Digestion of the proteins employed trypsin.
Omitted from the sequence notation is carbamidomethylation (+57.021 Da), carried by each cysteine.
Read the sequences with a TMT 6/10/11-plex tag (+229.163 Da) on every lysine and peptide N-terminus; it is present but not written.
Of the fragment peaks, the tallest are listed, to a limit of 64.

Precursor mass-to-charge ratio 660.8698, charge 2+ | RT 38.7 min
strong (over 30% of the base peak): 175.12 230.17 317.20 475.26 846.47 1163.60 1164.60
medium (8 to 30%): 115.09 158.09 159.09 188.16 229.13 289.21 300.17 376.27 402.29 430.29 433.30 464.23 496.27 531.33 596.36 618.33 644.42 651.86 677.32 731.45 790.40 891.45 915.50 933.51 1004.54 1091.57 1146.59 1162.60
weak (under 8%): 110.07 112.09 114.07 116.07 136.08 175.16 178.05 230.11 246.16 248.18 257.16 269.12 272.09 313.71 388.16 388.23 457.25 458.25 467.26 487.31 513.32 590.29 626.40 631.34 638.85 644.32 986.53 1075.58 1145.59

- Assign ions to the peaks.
  y1 +R at 175.12, y2 +A at 246.16, y4 +AA at 388.23, y5 +S at 475.26, y6 +D at 590.29, y7 +S at 677.32, y8 +L at 790.40, y9 +T at 891.45, b1 +S at 317.20, b2 +I at 430.29, b3 +T at 531.33, b4 +L at 644.42, b5 +S at 731.45, b6 +D at 846.47, b7 +S at 933.51, b8 +A at 1004.54, b9 +A at 1075.58, y1-NH3 at 158.09, y2-NH3 at 229.13, y3-NH3 at 300.17, y5-H2O at 457.25, b3-H2O at 513.32, b4-H2O at 626.40, b7-H2O at 915.50, b8-H2O at 986.53, a1 at 289.21, a2 at 402.29, precursor-H2O++ at 651.86, int. SAA at 230.11, imm R-NH3 at 112.09, cleaved tag at 230.17

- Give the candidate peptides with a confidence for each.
  SITLSDSAAAR
How sure: high
Also possible: none close

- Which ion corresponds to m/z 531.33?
  m/z 531.33 is assigned as b3, that is, the first 3 residues (SIT), charge 1+.

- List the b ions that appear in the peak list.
  b1, b2, b3, b4, b5, b6, b7, b8 and b9.

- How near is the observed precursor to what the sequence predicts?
  Theory gives m/z 660.8697; the error is then +0.2 ppm.